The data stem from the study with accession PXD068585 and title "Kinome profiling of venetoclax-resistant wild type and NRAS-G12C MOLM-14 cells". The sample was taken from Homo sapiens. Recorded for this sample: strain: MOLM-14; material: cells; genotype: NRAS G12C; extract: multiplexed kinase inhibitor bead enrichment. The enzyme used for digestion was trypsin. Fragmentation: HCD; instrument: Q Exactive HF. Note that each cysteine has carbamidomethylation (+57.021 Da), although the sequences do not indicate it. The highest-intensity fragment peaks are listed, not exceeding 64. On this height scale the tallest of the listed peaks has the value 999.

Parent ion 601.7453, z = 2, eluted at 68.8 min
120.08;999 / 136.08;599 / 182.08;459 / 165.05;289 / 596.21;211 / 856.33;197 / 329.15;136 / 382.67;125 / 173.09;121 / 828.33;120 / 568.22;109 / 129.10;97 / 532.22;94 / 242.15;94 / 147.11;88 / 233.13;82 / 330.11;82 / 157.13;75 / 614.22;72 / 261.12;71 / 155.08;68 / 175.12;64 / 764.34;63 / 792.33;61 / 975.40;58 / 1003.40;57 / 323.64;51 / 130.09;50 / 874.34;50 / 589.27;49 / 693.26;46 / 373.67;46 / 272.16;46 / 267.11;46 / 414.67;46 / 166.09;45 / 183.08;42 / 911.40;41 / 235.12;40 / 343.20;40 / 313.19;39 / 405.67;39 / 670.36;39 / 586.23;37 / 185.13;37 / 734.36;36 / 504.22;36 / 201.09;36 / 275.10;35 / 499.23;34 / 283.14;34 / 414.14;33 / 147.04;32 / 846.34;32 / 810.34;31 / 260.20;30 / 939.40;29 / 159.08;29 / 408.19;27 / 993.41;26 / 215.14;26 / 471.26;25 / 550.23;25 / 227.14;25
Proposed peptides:
1. EAM(ox)EHPYFY	99%
Precursor error: +0.9 ppm
Cleavages seen: 4 of 8
Order not shown by the fragments: E1-A2, M3-H5, P6-Y7
Fragment ions:
120.08;999 = imm. F / 136.08;599 = imm. Y / 182.08;459 = y_1 / 165.05;289 = ? / 596.21;211 = b_5-H2O / 856.33;197 = b_7-H2O / 329.15;136 = y_2 / 382.67;125 = ? / 173.09;121 = a_2 / 828.33;120 = ? / 568.22;109 = ? / 129.10;97 = ? / 532.22;94 = ? / 242.15;94 = ? / 147.11;88 = ? / 233.13;82 = internal PY-CO / 330.11;82 = b_3-H2O / 157.13;75 = ? / 614.22;72 = b_5 / 261.12;71 = internal PY / 155.08;68 = ? / 175.12;64 = ? / 764.34;63 = ? / 792.33;61 = ? / 975.40;58 = ? / 1003.40;57 = b_8-H2O / 323.64;51 = ? / 130.09;50 = ? / 874.34;50 = b_7 / 589.27;49 = y_4 / 693.26;46 = b_6-H2O / 373.67;46 = ? / 272.16;46 = ? / 267.11;46 = internal EH / 414.67;46 = ? / 166.09;45 = ? / 183.08;42 = b_2-H2O / 911.40;41 = ? / 235.12;40 = internal HP / 343.20;40 = ? / 313.19;39 = ? / 405.67;39 = ? / 670.36;39 = ? / 586.23;37 = a_5 / 185.13;37 = ? / 734.36;36 = ? / 504.22;36 = ? / 201.09;36 = b_2 / 275.10;35 = ? / 499.23;34 = ? / 283.14;34 = ? / 414.14;33 = internal M(ox)EH / 147.04;32 = ? / 846.34;32 = a_7 / 810.34;31 = b_7-CH4SO / 260.20;30 = ? / 939.40;29 = ? / 159.08;29 = ? / 408.19;27 = internal PYF / 993.41;26 = ? / 215.14;26 = ? / 471.26;25 = ? / 550.23;25 = b_5-CH4SO / 227.14;25 = ?